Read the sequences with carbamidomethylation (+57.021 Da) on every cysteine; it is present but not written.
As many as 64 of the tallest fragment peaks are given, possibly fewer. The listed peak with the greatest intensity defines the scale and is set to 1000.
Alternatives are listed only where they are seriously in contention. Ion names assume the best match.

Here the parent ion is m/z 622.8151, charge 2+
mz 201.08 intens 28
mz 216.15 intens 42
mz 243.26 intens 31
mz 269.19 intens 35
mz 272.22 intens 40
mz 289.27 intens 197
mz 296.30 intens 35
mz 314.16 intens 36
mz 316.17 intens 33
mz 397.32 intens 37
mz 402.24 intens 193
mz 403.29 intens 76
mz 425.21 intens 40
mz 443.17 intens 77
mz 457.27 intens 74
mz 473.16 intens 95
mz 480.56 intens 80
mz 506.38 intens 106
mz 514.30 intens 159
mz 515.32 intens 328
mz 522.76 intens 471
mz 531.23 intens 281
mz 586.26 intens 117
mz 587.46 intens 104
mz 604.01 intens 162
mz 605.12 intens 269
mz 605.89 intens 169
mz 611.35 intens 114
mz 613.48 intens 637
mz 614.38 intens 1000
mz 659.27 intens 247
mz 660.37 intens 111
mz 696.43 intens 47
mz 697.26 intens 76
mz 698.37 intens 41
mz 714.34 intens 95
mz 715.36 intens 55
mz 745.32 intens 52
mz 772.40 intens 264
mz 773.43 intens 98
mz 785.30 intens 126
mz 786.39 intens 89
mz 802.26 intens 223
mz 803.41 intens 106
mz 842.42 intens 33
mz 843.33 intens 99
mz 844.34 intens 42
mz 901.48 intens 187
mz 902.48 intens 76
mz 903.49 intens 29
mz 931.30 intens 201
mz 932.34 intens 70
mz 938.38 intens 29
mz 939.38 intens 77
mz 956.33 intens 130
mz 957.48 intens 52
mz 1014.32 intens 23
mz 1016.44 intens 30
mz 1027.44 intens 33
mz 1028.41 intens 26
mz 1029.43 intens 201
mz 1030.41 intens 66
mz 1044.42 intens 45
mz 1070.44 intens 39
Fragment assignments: 289.27 y3, 531.23 y6, 659.27 y7, 1044.42 y11, 522.76 y11^2, 586.26 b6, 714.34 b7, 842.42 b9, 956.33 b10, 272.22 y3-NH3, 457.27 y5-NH3, 696.43 b7-H2O, 697.26 b7-NH3, 938.38 b10-H2O, 939.38 b10-NH3, 1070.44 a12, 613.48 parent-H2O^2, 660.37 y7 isotope, 715.36 b7 isotope, 957.48 b10 isotope
Top candidate: AEQAEGKGANAAK 99%
Monoisotopic mass: 1243.6157 Da
Explained intensity: 35%
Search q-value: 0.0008
Taxon: Xenopus laevis
Residues the ladder does not order: A1-E2, Q3-G6, G8-A9, A11-K13

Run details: Origin (species): Xenopus laevis. Sample details: material: oocytes; extract: glutathione pull-down, in-gel tryptic digest. Digest: trypsin. Which instrument? LTQ Orbitrap Velos. MS2 resolution: low (0.5 m/z tolerance).